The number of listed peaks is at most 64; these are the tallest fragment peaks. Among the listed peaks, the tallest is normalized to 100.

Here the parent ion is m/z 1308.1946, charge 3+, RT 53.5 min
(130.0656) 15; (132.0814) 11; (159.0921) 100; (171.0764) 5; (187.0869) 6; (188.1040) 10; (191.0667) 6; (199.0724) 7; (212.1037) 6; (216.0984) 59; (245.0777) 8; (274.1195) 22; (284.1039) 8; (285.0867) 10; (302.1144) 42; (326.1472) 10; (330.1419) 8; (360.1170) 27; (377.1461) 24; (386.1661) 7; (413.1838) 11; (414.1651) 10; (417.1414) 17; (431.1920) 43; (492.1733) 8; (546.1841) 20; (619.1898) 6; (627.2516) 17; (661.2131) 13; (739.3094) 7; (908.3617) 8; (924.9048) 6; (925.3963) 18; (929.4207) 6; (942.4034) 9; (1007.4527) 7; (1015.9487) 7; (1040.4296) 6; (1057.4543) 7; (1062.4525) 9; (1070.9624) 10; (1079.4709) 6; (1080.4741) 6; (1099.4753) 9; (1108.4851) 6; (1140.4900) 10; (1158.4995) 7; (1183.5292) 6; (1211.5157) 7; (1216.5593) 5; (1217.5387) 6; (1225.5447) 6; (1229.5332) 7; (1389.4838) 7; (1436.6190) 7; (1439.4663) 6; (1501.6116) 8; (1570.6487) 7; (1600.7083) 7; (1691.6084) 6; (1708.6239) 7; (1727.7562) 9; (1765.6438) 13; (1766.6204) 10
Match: NTNTPNNWDTAFGHPQAYQGPATGDDDDWDEDWDG, strong, 90%
Modifications: none
Formula: C168H220N46O65
Precursor error: +7.5 ppm
Share of listed intensity explained: 70%
Source protein: Sorting nexin-9 (SNX9, Q9Y5X1)
Position in protein: 137-171
Stretches of unproven order: N1-T2, P5-W8, F12-H14, P15-Q19, G20-T23, G24-E31, D34-G35
Fragment assignments:
159.0921	immonium W
216.0984	b2
431.1920	b4
302.1144	WD internal
377.1461	y3
274.1195	WD-CO internal
546.1841	DWDE internal
925.3963	b8-NH3
417.1414	DDW internal
627.2516	PNNWD internal
1765.6438	y16
413.1838	b4-H2O
1070.9624	b19-NH3 2+
326.1472	PNN internal
188.1040	a2
1140.4900	b10-H2O
414.1651	b4-NH3
1099.4753	b20-NH3 2+
942.4034	b8
245.0777	DE internal
330.1419	b3
492.1733	y4
199.0724	b2-NH3
1570.6487	b14
1211.5157	b11-H2O
739.3094	b7-NH3
1057.4543	b9
1158.4995	b10
1229.5332	b11
1439.4663	y12
191.0667	y2
924.9048	b17-H2O 2+
1079.4709	b19 2+
212.1037	PN internal
1183.5292	b22-NH3 2+

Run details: Organism: Homo sapiens. Spectra were acquired by HCD fragmentation.